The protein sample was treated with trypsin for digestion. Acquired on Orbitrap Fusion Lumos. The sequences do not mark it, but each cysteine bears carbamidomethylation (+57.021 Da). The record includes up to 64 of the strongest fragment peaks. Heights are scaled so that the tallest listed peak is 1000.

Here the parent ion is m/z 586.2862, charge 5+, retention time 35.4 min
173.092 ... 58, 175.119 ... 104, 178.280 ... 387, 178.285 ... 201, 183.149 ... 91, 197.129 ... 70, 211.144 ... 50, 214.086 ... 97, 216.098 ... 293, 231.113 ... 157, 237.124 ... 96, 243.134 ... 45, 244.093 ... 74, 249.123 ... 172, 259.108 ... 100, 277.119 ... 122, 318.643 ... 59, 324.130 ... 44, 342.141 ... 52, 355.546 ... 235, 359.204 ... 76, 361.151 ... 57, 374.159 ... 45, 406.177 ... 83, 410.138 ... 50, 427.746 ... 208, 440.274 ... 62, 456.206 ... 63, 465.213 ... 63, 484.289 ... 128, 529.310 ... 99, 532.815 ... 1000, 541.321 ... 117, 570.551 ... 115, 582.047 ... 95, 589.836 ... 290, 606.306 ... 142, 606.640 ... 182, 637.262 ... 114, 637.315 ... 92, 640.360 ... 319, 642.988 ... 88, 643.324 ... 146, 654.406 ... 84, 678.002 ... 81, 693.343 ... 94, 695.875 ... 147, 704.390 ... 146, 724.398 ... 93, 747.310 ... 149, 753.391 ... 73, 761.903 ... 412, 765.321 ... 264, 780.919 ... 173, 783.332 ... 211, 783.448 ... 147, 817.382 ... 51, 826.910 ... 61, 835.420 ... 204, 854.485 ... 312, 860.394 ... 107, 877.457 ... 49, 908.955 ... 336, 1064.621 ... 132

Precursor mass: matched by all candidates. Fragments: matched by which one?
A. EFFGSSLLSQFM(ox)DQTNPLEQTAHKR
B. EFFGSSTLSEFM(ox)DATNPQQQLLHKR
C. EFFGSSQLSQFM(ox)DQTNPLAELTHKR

C, sequence EFFGSSQLSQFM(ox)DQTNPLAELTHKR. How many b and y ions match? 4 for A, 4 for B and 21 for C.

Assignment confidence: 99%
What each peak is:
532.815 → y9(2+)
761.903 → y13(2+)
908.955 → y15(2+)
640.360 → y11(2+)
854.485 → y7
216.098 → int SQ
589.836 → y10(2+)
765.321 → b7-H2O
355.546 → y9(3+)
783.332 → b7
427.746 → y7(2+)
835.420 → y14(2+)
606.640 → y15(3+) 13C
249.123 → a2
695.875 → y12-NH3(2+)
783.448 → y6
704.390 → y12(2+)
606.306 → y15(3+)
1064.621 → y9
484.289 → y8(2+)
277.119 → b2
541.321 → y4
637.262 → b6-H2O
175.119 → y1
259.108 → b2-H2O
183.149 → int PL-CO
654.406 → y5
406.177 → b3-H2O
678.002 → y17(3+)
244.093 → int DQ
753.391 → y13-NH3(2+)
440.274 → y3
826.910 → y14-NH3(2+)
410.138 → int FM(ox)D
211.144 → int PL
243.134 → int EL